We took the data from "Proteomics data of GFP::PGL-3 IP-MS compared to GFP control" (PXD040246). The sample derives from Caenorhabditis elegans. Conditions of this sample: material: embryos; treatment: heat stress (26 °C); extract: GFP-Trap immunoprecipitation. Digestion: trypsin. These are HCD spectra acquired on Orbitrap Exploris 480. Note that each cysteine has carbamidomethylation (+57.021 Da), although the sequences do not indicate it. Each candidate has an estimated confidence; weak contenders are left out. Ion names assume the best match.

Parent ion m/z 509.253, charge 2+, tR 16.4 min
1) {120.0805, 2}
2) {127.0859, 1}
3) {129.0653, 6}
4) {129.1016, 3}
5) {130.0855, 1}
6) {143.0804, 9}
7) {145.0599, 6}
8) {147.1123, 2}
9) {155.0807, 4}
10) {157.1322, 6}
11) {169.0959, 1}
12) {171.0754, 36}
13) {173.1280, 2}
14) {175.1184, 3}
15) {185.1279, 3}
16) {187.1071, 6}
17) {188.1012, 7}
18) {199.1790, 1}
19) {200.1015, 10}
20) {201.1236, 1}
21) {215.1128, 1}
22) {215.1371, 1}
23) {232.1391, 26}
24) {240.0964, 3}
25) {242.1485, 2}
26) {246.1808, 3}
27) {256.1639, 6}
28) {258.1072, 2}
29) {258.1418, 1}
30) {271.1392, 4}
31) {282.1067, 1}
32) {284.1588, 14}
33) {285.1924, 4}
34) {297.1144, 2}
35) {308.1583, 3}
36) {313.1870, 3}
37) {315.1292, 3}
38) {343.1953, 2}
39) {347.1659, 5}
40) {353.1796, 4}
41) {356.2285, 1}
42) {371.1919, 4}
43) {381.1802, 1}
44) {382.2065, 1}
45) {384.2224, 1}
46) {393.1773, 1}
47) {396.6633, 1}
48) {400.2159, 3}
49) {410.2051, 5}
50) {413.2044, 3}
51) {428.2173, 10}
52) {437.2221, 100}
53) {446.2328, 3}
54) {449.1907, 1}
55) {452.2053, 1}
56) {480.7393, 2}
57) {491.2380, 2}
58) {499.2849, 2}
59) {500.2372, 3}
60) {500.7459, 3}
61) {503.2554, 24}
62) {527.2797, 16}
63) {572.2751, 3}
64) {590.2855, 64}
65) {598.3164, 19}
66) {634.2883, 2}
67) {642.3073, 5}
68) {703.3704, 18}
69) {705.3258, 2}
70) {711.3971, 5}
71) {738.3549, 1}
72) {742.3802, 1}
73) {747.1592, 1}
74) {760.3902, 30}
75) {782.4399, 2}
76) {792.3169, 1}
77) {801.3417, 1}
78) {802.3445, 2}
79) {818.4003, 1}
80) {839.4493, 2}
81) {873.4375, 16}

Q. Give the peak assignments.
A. 175.1184 = y1 +R; 232.1391 = y2 +G; 347.1659 = y3 +D; 446.2328 = y4 +V; 503.2554 = y5 +G; 590.2855 = y6 +S; 703.3704 = y7 +L; 760.3902 = y8 +G; 873.4375 = y9 +P[+15.9949]; 437.2221 = y9^2; 480.7393 = y10^2 +S; 145.0599 = b2 +GS; 258.1072 = b3 +P[+15.9949]; 315.1292 = b4 +G; 215.1128 = y2-17; 742.3802 = y8-18; 240.0964 = b3-18; 297.1144 = b4-18; 410.2051 = b5-18; 143.0804 = internal-P[+15.9949]G-28; 171.0754 = internal-P[+15.9949]G; 173.1280 = internal-LS-28; 201.1236 = internal-LS; 258.1418 = internal-GLS; 284.1588 = internal-P[+15.9949]GL; 371.1919 = internal-SP[+15.9949]GL; 527.2797 = internal-P[+15.9949]GLSGV

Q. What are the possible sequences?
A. GSP[+15.9949]GLSGVDGR
Certainty: 90%
Alternative assignments: none found

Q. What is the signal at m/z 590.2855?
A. The peak at m/z 590.2855 belongs to y6, i.e. the last 6 residues (SGVDGR), charge 1+.

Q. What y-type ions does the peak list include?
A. y1, y2, y3, y4, y5, y6, y7, y8, y9 and y10.